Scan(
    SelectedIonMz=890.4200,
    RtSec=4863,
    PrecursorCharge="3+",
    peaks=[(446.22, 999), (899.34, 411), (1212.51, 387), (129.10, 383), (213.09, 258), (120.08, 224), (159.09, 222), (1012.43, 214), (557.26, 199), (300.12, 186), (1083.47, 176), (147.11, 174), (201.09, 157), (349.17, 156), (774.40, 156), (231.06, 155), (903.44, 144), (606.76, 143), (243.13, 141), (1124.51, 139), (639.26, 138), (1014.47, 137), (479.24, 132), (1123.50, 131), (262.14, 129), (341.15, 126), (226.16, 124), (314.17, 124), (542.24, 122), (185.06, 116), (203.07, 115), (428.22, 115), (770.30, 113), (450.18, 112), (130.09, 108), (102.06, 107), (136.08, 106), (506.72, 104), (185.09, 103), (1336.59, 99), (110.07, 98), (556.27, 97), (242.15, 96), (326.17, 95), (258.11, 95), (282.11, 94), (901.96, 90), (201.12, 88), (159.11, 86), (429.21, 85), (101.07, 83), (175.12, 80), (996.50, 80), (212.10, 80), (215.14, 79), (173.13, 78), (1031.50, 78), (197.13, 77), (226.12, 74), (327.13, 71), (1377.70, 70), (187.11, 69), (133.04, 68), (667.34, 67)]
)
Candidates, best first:
* HGQGVC(cam)MELAEIEAIQESLQPSDK - confident
Modifications: carbamidomethylation on C6; Error: -3.4 ppm; Intensity explained: 73%; Source protein: Insulin-like growth factor-binding protein 4 (IGFBP4, P22692); Species: Homo sapiens; Observed mass: 2668.238 Da; Residues whose order the peaks leave open: H1-V5, I12-I15, S18-Q20
Fragment matches: 101.07 immonium Q, 102.06 immonium E, 110.07 immonium H, 129.10 y_1-H2O, 130.09 y_1-NH3, 133.04 immonium C(cam), 147.11 y_1, 173.13 internal SL-CO, 185.06 internal SD-H2O, 185.09 internal PS, 201.09 internal AE, 201.12 internal SL, 203.07 internal SD, 215.14 internal EL-CO, 226.12 internal QP, 242.15 internal IQ, 243.13 internal EL, 258.11 internal QE, 262.14 y_2, 282.11 internal PSD-H2O, 300.12 internal PSD, 314.17 internal ELA, 349.17 y_3, 428.22 y_4-H2O, 446.22 y_4, 450.18 b_8++, 479.24 b_5, 506.72 b_9++, 542.24 b_10++, 556.27 y_5-H2O, 557.26 y_5-NH3, 606.76 b_11++, 639.26 b_6, 770.30 b_7, 774.40 y_7, 899.34 b_8, 903.44 y_8, 1012.43 b_9, 1014.47 y_9-NH3, 1031.50 y_9, 1083.47 b_10, 1212.51 b_11

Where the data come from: Species: Homo sapiens. The sample: material: cell culture supernatant; extract: secreted protein fraction; treatment: interleukin 1-beta; method: data-dependent LC-MS/MS, Q Exactive, label-free. Method used for fragmentation: HCD.